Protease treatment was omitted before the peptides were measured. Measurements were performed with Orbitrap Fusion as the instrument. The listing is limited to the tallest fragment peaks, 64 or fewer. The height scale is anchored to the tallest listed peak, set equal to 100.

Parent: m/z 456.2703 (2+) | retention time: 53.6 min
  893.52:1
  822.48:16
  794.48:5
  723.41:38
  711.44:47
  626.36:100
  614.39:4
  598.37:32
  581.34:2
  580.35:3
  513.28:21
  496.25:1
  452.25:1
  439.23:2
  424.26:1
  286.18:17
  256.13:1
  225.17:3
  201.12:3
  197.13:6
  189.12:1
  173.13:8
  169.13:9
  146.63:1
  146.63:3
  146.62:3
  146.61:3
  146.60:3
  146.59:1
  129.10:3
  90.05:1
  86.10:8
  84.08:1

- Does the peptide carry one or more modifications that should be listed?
  The answer is no.

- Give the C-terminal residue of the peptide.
  A, alanine.

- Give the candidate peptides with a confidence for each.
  {"RIADGLPVA": "99%"}

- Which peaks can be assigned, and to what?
    86.10 L/I immonium
  90.05 y1
  169.13 PV-CO internal
  189.12 y2
  197.13 PV internal
  286.18 y3
  439.23 b4-NH3
  496.25 b5-NH3
  513.28 b5
  598.37 a6
  626.36 b6
  723.41 b7
  794.48 a8
  822.48 b8

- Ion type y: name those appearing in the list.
  y1, y2 and y3.

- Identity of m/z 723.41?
  Identity of m/z 723.41: b7 - the first 7 residues (RIADGLP), charge 1+.

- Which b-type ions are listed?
  b5, b6, b7 and b8.